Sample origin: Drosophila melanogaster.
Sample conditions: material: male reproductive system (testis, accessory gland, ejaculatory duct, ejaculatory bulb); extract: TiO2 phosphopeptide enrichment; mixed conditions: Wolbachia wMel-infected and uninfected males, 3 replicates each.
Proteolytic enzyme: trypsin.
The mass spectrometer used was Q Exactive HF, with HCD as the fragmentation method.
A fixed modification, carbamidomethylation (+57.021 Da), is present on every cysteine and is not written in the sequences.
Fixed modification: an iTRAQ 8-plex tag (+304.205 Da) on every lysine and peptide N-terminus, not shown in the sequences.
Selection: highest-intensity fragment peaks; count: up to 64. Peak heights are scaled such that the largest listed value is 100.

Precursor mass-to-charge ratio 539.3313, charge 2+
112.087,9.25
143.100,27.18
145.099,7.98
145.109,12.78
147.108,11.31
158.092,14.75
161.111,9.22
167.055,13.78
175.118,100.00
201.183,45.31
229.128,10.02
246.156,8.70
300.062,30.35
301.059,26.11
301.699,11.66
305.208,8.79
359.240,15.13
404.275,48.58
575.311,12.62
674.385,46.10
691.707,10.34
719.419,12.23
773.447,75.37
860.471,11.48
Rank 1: VVESALR
Match confidence: low, 45%
Next best: VLSDALR - low, 40%
More than one sequence is compatible with the scan.
Ions assigned (best match):
112.087: immonium R-NH3
158.092: y1-NH3
175.118: y1
359.240: y3
404.275: b1
575.311: y5
674.385: y6
719.419: b4